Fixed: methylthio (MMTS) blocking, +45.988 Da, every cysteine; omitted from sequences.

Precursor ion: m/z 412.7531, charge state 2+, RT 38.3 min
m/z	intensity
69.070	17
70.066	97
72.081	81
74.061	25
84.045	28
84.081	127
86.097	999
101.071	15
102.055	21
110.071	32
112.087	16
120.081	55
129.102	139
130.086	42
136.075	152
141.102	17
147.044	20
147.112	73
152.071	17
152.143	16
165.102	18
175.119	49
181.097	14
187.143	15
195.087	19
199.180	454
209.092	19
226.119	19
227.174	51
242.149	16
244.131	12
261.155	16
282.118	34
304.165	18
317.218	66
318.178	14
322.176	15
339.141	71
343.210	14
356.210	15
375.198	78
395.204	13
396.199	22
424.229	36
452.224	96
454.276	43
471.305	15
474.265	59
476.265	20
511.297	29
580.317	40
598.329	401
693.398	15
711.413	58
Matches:
  LISGHGLK (prob. 99%)
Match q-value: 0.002 | Source protein: Tricalbin-3 (TCB3, Q03640) | Organism: Saccharomyces cerevisiae | Measured neutral mass: 823.492 Da | Residues whose order the peaks leave open: G6-L7
Peak annotations:
69.070	17	?
70.066	97	?
72.081	81	?
74.061	25	?
84.045	28	?
84.081	127	imm K-NH3
86.097	999	imm L/I
101.071	15	?
102.055	21	?
110.071	32	imm H
112.087	16	?
120.081	55	?
129.102	139	y_1-H2O
130.086	42	y_1-NH3
136.075	152	?
141.102	17	?
147.044	20	?
147.112	73	y_1
152.071	17	?
152.143	16	?
165.102	18	?
175.119	49	?
181.097	14	?
187.143	15	?
195.087	19	int(GH)
199.180	454	a_2
209.092	19	?
226.119	19	?
227.174	51	b_2
242.149	16	?
244.131	12	?
261.155	16	?
282.118	34	int(SGH)
304.165	18	?
317.218	66	y_3
318.178	14	?
322.176	15	?
339.141	71	int(SGHG)
343.210	14	?
356.210	15	y_7²⁺
375.198	78	?
395.204	13	int(ISGH)
396.199	22	?
424.229	36	?
452.224	96	?
454.276	43	y_4
471.305	15	?
474.265	59	?
476.265	20	?
511.297	29	y_5
580.317	40	y_6-H2O
598.329	401	y_6
693.398	15	y_7-H2O
711.413	58	y_7

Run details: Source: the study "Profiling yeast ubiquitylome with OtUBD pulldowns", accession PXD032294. Sample origin: Saccharomyces cerevisiae. The study tests an affinity resin built from a high-affinity ubiquitin-binding domain (OtUBD) for enriching ubiquitylated proteins from budding yeast lysates. One experiment compares OtUBD resin with a control resin under native and denaturing lysis. A second compares OtUBD-enriched ubiquitylomes of wild-type yeast with E3 ligase deletion strains (bre1Δ, pib1Δ) by label-free quantitation. Recorded for this sample: material: whole cell lysate, affinity pulldown eluate; medium: YPD; time: mid-exponential phase. Digestion: trypsin. The mass spectrometer was Q Exactive.